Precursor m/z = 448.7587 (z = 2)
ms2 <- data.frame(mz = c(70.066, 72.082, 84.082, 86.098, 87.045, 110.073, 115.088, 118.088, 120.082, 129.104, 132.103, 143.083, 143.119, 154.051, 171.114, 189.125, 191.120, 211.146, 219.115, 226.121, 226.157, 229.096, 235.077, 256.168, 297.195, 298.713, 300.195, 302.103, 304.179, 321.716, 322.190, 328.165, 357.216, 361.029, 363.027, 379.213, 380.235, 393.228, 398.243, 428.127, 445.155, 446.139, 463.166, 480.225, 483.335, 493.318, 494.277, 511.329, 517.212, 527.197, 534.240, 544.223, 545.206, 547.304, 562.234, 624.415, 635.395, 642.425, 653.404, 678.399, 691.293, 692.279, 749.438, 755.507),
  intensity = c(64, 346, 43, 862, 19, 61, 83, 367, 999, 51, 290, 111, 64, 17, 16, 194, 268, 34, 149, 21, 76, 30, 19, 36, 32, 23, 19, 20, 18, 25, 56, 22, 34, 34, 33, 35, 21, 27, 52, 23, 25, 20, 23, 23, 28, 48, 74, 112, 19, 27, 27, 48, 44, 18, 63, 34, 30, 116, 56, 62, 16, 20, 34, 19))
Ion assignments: 132.103 y1 | 300.195 y3 | 357.216 y4 | 494.277 y5 | 678.399 y7 | 749.438 y8 | 219.115 b2 | 191.120 a2 | 115.088 int AA-28 | 143.083 int AA | 226.121 int GPA | 256.168 int AAL | 322.190 int ALH | 379.213 int ALHG | 393.228 int AALH | 70.066 Imm-P | 86.098 Imm-L/I | 110.073 Imm-H | 120.082 Imm-F
Best candidate: FAALHGPAL
Estimated probability: 99%
Other possibilities: none
Modified residues: none | Elemental formula: C43H65N11O10 | Calculated mass: 895.4916 Da | Mass error: +12.5 ppm | Protein match: Tubulin--tyrosine ligase-like protein 12 (TTLL12, Q14166) | Residues: 31-39 | Stretches of unproven order: A3-L4, P7-A8

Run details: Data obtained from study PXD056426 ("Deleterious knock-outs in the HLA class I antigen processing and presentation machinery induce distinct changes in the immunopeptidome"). The sample was prepared from Homo sapiens. Conditions of this sample: strain: HAP1; material: cultured cells; extract: HLA class I immunopeptides (W6/32 immunoprecipitation). The peptides were analyzed without enzymatic digestion. Setup: Q Exactive HF, HCD.